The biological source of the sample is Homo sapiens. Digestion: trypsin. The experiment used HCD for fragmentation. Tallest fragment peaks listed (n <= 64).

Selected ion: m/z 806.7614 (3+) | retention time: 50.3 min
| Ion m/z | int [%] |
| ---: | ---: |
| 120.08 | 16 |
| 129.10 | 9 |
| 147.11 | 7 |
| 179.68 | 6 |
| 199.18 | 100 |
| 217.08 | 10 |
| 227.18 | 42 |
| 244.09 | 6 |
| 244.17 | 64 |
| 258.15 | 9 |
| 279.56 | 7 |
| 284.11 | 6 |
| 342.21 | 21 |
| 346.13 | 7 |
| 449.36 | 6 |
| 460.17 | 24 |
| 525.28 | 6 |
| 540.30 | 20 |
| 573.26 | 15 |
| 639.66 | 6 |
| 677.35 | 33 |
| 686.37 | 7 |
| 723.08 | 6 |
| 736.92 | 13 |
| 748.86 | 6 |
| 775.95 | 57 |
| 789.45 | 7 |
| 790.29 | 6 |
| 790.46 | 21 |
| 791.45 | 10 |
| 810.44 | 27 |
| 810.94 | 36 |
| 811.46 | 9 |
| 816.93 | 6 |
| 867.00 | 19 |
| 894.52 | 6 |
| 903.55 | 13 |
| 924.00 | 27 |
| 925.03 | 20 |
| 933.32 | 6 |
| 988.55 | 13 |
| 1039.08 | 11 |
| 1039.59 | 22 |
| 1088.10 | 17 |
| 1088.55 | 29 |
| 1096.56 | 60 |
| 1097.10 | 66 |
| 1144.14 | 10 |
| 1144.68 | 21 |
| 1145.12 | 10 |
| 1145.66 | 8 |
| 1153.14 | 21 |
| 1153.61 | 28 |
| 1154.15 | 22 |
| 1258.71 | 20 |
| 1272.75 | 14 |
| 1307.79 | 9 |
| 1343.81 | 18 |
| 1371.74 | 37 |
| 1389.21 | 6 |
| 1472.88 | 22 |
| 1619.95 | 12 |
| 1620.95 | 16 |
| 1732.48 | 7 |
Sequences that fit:
1) ILDTENLFEAQQLLLHHQQK, very likely, 90%
Mods: none | Elemental formula: C108H172N30O33 | Theoretical neutral mass: 2417.2703 Da | Precursor error: -3.3 ppm | Bonds covered: 6 of 19 | From protein: Nesprin-1 (SYNE1, Q8NF91) | Residues: 1262-1281 | Organism: Homo sapiens | Observed mass: 2417.262 Da | Order not fixed by the main ion series: T4-E5, N6-L7, F8-L15, H16-Q19
Assignments: 199.18 a2+; 1096.56 y18++; 227.18 b2+; 810.94 y13++ isotope; 677.35 y5+; 810.44 y13++; 924.00 y15++; 460.17 DTEN internal; 342.21 b3+; 120.08 Imm-F; 129.10 y1-H2O+; 258.15 y2-NH3+; 147.11 y1+